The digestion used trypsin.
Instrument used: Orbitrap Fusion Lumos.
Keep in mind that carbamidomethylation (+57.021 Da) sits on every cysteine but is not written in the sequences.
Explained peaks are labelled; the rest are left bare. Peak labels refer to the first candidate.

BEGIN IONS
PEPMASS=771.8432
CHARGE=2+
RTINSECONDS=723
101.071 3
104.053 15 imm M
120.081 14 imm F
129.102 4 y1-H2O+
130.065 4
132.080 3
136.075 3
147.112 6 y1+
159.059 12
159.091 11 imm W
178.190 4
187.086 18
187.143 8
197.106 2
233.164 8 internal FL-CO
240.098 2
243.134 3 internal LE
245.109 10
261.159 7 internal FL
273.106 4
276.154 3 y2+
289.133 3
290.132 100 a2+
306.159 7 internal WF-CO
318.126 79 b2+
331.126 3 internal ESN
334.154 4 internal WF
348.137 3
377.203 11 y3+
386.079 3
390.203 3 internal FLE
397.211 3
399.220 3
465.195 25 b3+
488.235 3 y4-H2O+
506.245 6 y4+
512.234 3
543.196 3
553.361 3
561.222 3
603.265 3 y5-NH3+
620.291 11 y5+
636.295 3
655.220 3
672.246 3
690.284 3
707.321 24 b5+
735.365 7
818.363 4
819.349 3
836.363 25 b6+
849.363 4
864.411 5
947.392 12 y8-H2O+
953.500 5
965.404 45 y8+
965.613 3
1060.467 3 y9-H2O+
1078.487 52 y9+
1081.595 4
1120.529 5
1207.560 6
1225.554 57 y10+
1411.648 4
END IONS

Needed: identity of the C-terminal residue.
Lysine [K].

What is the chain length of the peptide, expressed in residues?
It contains 12 residues.

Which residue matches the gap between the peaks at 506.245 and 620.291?
The two peaks differ by 114.046; this matches asparagine (N), residue mass 114.043.

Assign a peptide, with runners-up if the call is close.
{"MWFLEESNETEK": "99%"}

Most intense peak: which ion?
That peak, m/z 290.132, is a2+: the first 2 residues (MW), charge 1+, minus CO.

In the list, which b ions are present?
b2, b3, b5 and b6.

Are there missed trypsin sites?
No, none.

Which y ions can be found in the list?
y1, y2, y3, y4, y5, y8, y9 and y10.